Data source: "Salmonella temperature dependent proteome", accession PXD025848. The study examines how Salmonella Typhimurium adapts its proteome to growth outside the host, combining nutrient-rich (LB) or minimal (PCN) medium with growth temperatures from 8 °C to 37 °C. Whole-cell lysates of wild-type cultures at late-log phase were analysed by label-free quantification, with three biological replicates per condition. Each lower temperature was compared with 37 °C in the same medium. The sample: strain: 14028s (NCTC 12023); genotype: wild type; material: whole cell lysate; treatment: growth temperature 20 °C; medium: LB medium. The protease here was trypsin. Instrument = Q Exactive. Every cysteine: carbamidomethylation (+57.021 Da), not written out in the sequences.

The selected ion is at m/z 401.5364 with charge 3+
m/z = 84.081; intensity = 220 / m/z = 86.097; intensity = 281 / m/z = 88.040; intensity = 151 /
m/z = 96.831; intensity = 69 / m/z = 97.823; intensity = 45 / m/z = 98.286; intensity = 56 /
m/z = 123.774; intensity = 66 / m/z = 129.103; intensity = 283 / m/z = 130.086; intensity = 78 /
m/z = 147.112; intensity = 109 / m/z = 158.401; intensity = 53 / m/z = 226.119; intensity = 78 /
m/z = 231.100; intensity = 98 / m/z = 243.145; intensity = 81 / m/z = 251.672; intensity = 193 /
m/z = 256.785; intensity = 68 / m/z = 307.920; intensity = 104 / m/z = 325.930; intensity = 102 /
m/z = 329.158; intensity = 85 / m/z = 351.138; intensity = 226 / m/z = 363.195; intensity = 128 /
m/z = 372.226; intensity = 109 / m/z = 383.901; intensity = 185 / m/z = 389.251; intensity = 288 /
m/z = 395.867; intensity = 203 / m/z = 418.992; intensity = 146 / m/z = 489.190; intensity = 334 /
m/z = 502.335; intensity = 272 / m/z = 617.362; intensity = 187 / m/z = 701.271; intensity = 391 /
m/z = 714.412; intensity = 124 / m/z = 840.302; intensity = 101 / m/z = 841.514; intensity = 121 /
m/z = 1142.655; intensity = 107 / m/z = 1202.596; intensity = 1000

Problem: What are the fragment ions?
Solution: 84.081 = imm. K-NH3, 86.097 = imm. L/I, 88.040 = a1, 129.103 = y1-H2O, 130.086 = y1-NH3, 147.112 = y1, 243.145 = int(NK), 251.672 = y4 2+, 329.158 = b3, 351.138 = b6 2+, 363.195 = y9 3+, 372.226 = y3-NH3, 389.251 = y3, 395.867 = prec-NH3 3+, 489.190 = b4, 502.335 = y4, 617.362 = y5, 701.271 = b6, 714.412 = y6, 1202.596 = prec

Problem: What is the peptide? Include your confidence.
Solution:
* DGRCPDINKK (secure, 99%)